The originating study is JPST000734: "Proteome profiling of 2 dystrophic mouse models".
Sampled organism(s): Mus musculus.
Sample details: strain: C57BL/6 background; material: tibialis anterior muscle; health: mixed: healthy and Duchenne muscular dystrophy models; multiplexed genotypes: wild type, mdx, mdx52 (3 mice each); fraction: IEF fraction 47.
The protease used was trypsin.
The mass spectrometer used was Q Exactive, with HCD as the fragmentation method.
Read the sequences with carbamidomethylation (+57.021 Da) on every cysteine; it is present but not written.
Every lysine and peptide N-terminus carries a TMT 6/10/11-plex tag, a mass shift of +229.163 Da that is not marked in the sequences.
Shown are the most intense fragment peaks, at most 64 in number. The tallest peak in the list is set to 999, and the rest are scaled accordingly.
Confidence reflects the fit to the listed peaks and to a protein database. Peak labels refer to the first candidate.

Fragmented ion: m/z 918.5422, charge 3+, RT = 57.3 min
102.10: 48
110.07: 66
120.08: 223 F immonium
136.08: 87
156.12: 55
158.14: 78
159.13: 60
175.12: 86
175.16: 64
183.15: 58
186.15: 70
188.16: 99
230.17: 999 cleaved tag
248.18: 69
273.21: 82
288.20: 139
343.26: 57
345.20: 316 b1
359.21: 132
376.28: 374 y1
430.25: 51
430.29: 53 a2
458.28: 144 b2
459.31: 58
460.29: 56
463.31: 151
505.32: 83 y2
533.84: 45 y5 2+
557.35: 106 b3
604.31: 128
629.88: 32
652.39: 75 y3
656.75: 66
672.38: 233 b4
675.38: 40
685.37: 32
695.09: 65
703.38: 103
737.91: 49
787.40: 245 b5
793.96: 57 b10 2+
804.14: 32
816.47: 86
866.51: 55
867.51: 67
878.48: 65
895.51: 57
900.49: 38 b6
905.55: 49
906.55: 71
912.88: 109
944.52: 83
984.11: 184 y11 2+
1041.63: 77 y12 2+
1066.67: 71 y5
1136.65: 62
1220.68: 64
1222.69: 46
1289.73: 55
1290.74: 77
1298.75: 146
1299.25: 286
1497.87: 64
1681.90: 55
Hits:
1) DLVDDLKSELTGKFEK | secure
Modified residues: only the fixed ones
Precursor error: +0.5 ppm
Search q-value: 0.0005
Protein match: Annexin A5 (Anxa5, P48036)
Species: Mus musculus
Measured neutral mass: 2752.605 Da